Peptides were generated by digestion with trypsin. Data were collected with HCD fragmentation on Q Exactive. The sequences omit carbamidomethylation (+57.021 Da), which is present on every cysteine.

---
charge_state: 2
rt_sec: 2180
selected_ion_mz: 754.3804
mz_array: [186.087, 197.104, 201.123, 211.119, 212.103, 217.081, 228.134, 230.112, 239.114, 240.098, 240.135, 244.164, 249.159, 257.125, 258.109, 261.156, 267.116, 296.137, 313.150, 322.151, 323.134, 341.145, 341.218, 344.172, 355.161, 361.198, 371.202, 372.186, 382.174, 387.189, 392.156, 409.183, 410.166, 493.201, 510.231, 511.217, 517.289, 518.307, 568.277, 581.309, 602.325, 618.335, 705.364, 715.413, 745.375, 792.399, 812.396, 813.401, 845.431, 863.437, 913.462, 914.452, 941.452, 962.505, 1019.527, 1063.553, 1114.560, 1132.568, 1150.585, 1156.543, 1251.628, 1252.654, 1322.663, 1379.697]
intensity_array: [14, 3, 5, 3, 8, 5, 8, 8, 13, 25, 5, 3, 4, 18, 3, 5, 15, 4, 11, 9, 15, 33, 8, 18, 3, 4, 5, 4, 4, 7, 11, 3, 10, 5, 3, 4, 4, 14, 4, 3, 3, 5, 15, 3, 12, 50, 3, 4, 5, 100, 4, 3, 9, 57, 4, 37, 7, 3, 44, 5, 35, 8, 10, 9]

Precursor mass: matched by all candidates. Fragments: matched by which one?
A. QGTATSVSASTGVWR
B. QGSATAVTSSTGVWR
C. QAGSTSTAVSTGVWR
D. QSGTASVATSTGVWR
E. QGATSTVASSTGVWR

E
Looking at matched b and y ions, we get 10 for A, 9 for B, 8 for C, 6 for D and 14 for E.

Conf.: firm, 99%
Ion assignments: b2 186.087 | int. TV 201.123 | int. GAT-H2O 212.103 | int. GAT 230.112 | b3-H2O 239.114 | b3-NH3 240.098 | b3 257.125 | b4-NH3 341.145 | y2-NH3 344.172 | y2 361.198 | y4 517.289 | y5 618.335 | y6 705.364 | precursor-H2O^2 745.375 | y7 792.399 | y8-H2O 845.431 | y8 863.437 | y9 962.505 | y10 1063.553 | y11-H2O 1132.568 | y11 1150.585 | y12 1251.628 | y13 1322.663 | y14 1379.697